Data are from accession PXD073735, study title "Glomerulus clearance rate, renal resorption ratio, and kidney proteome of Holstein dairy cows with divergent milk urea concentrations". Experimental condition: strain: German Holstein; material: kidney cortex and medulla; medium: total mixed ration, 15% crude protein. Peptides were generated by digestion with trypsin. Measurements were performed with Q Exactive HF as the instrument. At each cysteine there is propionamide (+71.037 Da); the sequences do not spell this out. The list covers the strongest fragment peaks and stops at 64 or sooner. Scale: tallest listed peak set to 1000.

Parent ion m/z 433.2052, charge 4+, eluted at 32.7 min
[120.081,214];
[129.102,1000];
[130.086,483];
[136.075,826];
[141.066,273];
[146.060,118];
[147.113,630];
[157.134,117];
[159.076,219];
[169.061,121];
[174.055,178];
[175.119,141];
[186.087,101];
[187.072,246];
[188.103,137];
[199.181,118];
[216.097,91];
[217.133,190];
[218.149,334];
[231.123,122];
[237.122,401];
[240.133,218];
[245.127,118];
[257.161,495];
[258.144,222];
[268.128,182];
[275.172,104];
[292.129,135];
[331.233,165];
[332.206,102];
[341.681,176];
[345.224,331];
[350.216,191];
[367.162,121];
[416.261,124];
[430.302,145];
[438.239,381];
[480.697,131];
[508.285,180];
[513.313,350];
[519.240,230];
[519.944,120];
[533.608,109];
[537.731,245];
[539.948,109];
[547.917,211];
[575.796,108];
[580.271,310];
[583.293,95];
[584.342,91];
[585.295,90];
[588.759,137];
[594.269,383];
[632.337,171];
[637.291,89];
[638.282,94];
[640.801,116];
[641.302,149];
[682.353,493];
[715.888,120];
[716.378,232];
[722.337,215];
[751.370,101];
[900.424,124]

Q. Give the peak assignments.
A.
imm. F	120.081
y1-H2O	129.102
y1-NH3	130.086
imm. Y	136.075
y1	147.113
b2-NH3	169.061
b2	186.087
y2-H2O	257.161
y2-NH3	258.144
y2	275.172
y5++	341.681
y3	438.239
y7++	519.240
y8++	583.293
y4	585.295
y9++	640.801
y9++ M+1	641.302
y5	682.353
y10++	722.337
y6	900.424

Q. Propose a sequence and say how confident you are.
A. ANTYDKHW[Dioxidation]PFYQK
P(correct): 90%
Lower-ranked matches: nothing close

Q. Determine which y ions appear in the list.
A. y1, y2, y3, y4, y5, y6, y7, y8, y9 and y10.